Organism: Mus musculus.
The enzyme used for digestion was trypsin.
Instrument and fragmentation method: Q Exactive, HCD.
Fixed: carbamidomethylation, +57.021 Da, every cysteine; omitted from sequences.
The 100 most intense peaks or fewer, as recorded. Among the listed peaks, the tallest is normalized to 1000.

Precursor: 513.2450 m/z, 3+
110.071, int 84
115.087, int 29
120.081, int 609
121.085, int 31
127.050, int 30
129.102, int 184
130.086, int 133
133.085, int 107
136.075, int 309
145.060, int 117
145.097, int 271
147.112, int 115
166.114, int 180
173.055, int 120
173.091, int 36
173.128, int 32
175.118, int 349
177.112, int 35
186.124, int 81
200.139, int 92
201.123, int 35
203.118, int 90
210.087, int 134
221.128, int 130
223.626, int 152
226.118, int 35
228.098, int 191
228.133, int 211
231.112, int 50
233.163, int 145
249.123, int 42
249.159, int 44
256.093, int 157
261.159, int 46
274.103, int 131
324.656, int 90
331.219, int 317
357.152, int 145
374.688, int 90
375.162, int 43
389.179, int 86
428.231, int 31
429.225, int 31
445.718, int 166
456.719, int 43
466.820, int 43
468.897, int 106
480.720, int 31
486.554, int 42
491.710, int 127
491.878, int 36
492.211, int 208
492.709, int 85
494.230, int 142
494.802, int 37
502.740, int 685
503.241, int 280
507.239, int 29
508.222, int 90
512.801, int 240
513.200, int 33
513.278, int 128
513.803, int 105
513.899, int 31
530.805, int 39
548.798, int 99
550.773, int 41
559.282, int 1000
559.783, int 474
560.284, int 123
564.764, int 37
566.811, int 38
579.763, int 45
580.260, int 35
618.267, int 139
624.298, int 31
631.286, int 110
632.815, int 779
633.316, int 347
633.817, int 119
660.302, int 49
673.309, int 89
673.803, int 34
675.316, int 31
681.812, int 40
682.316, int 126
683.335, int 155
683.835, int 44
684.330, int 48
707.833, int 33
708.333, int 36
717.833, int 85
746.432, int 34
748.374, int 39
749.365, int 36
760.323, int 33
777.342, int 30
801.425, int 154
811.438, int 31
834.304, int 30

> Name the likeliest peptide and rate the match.
DGTFLNLESDDRR
P(correct): 99%

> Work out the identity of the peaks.
175.118 y1 +R, 331.219 y2 +R, 166.114 y2^2, 223.626 y3^2 +D, 324.656 y5^2 +SD, 777.342 y6 +E, 389.179 y6^2, 445.718 y7^2 +L, 502.740 y8^2 +N, 559.282 y9^2 +L, 632.815 y10^2 +F, 683.335 y11^2 +T, 173.055 b2 +DG, 274.103 b3 +T, 428.231 y3-H2O, 760.323 y6-NH3, 494.230 y8-NH3^2, 550.773 y9-NH3^2, 624.298 y10-NH3^2, 256.093 b3-H2O, 673.309 b12-H2O^2, 145.060 a2, 507.239 prec-H2O^3, 200.139 internal LN-CO, 221.128 internal TF-CO, 228.133 internal LN, 231.112 internal TF-H2O, 233.163 internal FL-CO, 249.123 internal TF, 261.159 internal FL, 120.081 immonium F, 121.085 immonium F 13C, 503.241 y8^2 13C, 559.783 y9^2 13C, 560.284 y9^2 13C2, 633.316 y10^2 13C, 633.817 y10^2 13C2, 683.835 y11^2 13C

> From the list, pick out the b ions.
b2 and b3.

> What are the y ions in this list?
y1, y2, y3, y5, y6, y7, y8, y9, y10 and y11.